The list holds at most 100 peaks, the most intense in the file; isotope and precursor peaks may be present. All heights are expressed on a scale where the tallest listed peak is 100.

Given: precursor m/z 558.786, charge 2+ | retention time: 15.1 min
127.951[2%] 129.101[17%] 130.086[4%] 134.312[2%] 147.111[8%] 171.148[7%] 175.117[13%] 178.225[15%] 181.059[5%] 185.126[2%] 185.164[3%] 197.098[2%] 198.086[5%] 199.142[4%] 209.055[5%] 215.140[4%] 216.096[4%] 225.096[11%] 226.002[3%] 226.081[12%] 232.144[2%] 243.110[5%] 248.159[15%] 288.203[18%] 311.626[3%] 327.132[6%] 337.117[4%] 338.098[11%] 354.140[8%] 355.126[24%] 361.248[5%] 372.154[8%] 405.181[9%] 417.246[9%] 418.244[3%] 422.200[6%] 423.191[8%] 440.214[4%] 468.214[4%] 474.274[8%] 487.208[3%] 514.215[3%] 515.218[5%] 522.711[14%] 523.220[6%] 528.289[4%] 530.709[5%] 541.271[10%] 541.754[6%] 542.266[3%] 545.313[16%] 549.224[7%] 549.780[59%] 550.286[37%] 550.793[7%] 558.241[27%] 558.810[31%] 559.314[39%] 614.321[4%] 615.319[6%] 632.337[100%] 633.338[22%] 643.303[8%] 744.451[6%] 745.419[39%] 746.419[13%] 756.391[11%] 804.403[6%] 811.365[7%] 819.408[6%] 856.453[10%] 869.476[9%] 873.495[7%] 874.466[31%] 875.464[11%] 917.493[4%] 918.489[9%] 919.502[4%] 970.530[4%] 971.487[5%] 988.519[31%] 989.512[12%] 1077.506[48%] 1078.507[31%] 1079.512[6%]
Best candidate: QNEISQEIR (0.99)
PTMs: none; Intensity explained: 50%; Backbone bonds with an ion: 8 of 8; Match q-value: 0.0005; Measured neutral mass: 1115.557 Da
Annotation:
y1 175.117
int SQ 216.096
b2-H2O 225.096
b2-NH3 226.081
b2 243.110
y2 288.203
b3-H2O 354.140
b3-NH3 355.126
b3 372.154
y3 417.246
b4-NH3 468.214
y4-NH3 528.289
y4 545.313
prec-H2O++ 549.780
prec-H2O++ isotope 550.286
y5-H2O 614.321
y5-NH3 615.319
y5 632.337
y5 isotope 633.338
y6 745.419
y6 isotope 746.419
b7-H2O 811.365
y7-H2O 856.453
y7 874.466
y7 isotope 875.464
y8-NH3 971.487
y8 988.519
Likely interfering peptide: KDEAQALLTK, 2+, precursor 558.82. Ions: y2 248.159, y3 361.248, b6 643.303, b7 756.391, b8 869.476

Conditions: Organism: Pyropia haitanensis. The sample: material: thalli; treatment: desiccation to 5% relative water content. The protease used was trypsin. Fragmentation by HCD; spectra measured on Orbitrap Fusion Lumos.